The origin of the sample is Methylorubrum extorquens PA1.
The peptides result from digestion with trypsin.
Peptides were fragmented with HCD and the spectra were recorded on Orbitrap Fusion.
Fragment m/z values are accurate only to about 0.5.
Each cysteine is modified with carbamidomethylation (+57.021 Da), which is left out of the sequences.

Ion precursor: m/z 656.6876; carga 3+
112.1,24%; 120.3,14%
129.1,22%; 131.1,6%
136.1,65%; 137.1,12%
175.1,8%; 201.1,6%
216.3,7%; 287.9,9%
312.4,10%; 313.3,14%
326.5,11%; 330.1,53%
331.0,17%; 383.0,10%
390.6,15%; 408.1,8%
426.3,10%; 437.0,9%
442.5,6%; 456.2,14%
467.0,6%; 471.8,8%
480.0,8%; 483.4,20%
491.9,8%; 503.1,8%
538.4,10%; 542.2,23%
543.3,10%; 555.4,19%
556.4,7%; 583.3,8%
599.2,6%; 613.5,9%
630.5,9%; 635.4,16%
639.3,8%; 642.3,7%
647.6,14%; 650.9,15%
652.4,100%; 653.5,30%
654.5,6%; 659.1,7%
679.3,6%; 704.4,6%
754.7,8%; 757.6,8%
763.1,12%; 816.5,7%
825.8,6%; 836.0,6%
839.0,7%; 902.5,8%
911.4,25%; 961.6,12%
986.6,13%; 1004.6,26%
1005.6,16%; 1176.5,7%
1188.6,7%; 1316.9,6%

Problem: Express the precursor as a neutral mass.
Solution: It is 1967.041 Da, since (m/z − 1.00728) × 3 gives that value.

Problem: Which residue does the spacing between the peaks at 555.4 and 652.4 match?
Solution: The gap equals 97.0 and corresponds to proline (P), which has a residue mass of 97.1.

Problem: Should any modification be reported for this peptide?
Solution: Nope.

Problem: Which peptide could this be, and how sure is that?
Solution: FGSNRPPFTPSKPVSPPR (confident)

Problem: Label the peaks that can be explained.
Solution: 652.4 is y6, 330.1 is b6++, 653.5 is y6 isotope, 1004.6 is b9, 911.4 is y17++, 542.2 is b10-H2O++, 555.4 is y5, 1005.6 is b9 isotope, 635.4 is y6-NH3, 650.9 is parent-H2O+++, 456.2 is y4, 986.6 is b9-H2O, 538.4 is y5-NH3, 503.1 is b9++, 175.1 is y1, 556.4 is y5 isotope, 642.3 is b6-NH3, 659.1 is b12++, 839.0 is y15++, 1188.6 is b11, 1316.9 is b12